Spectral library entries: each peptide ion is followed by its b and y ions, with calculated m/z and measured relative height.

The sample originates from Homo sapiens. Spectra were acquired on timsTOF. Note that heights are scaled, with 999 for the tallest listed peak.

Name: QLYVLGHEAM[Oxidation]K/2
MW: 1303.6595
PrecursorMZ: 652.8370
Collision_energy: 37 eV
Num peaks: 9
405.213 780 b3
494.228 739 y4
504.282 643 b4
688.308 766 y6
801.392 383 y7
811.446 684 b7
900.461 561 y8
1011.526 424 b9
1063.524 999 y9

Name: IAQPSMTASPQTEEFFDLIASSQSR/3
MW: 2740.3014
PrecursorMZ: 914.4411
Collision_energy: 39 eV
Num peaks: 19
477.242 272 y4
488.757 149 y9^2
497.272 292 b5
562.291 506 y10^2
564.274 681 y5
628.312 396 b6
635.311 331 y6
635.825 642 y11^2
729.360 324 b7
748.395 999 y7
800.397 344 b8
815.391 500 y14^2
861.479 389 y8
887.429 175 b9
927.947 448 y16^2
976.506 227 y9
1123.574 234 y10
1215.068 292 y22^2
1528.728 480 y13

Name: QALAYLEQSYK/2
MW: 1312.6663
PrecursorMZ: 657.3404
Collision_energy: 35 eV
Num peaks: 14
310.176 414 y2
313.187 364 b3
384.224 400 b4
397.208 364 y3
525.267 779 y4
547.287 274 b5
654.309 927 y5
660.372 112 b6
767.393 617 y6
789.414 95 b7
930.457 999 y7
1001.494 801 y8
1114.578 266 y9
1185.615 122 y10

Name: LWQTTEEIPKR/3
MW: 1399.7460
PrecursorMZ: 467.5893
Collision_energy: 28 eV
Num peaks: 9
303.214 378 y2
400.267 999 y3
513.351 299 y4
551.299 739 y9^2
642.393 346 y5
771.436 535 y6
872.484 165 y7
973.531 999 y8
1101.590 71 y9

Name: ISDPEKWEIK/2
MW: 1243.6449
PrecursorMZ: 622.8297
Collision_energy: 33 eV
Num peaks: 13
260.197 999 y2
389.239 794 y3
413.203 756 b4
542.246 747 b5
575.319 233 y4
670.341 710 b6
703.414 784 y5
832.456 168 y6
929.509 224 y7
985.463 756 b8
1044.536 896 y8
1098.547 318 b9
1131.568 112 y9

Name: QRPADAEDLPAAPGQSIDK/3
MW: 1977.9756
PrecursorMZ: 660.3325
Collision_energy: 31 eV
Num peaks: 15
442.199 999 b8^2
453.257 330 b4
492.261 771 y10^2
548.803 661 y11^2
568.284 684 b5
582.786 967 b11^2
639.321 236 b6
744.389 904 y7
768.363 94 b7
815.426 582 y8
883.390 433 b8
886.463 472 y9
983.516 472 y10
996.474 653 b9
1235.601 322 b12

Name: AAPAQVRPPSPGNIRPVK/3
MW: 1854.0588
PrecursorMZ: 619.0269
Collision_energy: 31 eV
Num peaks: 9
311.171 503 b4
499.335 697 y4
659.391 434 y12^2
708.925 612 y13^2
772.955 349 y14^2
808.473 999 y15^2
857.000 728 y16^2
880.536 488 y8
967.568 155 y9

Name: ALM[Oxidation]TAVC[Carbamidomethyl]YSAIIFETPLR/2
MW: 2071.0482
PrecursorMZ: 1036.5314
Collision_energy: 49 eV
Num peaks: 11
332.164 793 b3
433.212 323 b4
504.249 509 b5
603.317 627 b6
615.346 715 y5
762.414 696 y6
875.499 598 y7
926.411 999 b8
988.583 255 y8
1146.652 509 y10
1469.746 225 y12

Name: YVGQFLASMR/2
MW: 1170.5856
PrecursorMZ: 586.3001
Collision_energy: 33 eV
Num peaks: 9
448.219 806 b4
464.229 666 y4
577.313 655 y5
708.372 526 b6
724.381 559 y6
852.440 333 y7
866.441 387 b8
909.461 999 y8
1008.530 559 y9

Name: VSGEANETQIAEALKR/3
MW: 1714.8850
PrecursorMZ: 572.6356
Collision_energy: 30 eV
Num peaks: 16
373.172 305 b4
416.298 536 y3
444.209 999 b5
579.828 599 y10^2
616.378 873 y5
636.849 862 y11^2
672.367 820 y12^2
687.415 326 y6
736.889 652 y13^2
765.400 589 y14^2
788.342 273 b8
800.499 599 y7
808.916 820 y15^2
928.557 126 y8
1029.605 631 y9
1158.648 515 y10

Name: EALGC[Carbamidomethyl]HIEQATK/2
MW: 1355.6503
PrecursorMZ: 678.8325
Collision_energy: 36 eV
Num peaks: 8
576.299 999 y5
689.383 277 y6
781.366 879 b7
826.442 277 y7
910.409 842 b8
986.472 505 y8
1038.467 481 b9
1043.494 289 y9